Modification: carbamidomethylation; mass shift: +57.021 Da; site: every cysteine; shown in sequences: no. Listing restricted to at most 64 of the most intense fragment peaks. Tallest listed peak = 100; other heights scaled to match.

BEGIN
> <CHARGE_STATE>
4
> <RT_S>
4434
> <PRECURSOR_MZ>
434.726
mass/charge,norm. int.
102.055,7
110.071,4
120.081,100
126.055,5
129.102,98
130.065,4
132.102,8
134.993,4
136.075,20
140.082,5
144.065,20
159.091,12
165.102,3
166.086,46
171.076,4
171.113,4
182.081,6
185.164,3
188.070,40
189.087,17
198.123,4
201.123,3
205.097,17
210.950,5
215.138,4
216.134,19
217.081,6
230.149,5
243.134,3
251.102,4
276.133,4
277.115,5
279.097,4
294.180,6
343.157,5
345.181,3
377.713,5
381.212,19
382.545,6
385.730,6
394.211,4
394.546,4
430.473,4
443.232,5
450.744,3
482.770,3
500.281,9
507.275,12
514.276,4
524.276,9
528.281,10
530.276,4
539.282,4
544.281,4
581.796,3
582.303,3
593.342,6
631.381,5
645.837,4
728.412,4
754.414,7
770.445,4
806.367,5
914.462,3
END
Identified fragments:
166.09 y1+ +F
294.18 y2+ +K
381.21 y3+ +S
528.28 y4+ +F
806.37 y6+ +DY
524.28 y8++ +LK
581.80 y9++ +D
645.84 y10++ +K
507.28 y12+++ +TK
217.08 b2+ +DT
514.28 b9-H2O++
189.09 a2+
430.47 precursor-NH3++++
120.08 imm. F
136.08 imm. Y
Call: DTTKKDLKDYFSKF
Estimated confidence: secure
Intensity explained: 39%
Bonds covered: 9 of 13
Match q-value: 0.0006
Organism: Homo sapiens
Observed mass: 1734.875 Da

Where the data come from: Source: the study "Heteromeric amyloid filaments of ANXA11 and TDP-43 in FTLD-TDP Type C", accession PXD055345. The analysed material came from Homo sapiens. Experimental condition: material: prefrontal cortex, sarkosyl-insoluble filament extract; clinical group: FTLD-TDP type C; extract: sarkosyl-insoluble, chymotrypsin digest; fraction: 1. Proteolysis was carried out with chymotrypsin. Instrument used: Q Exactive Plus. Fragmentation used: HCD.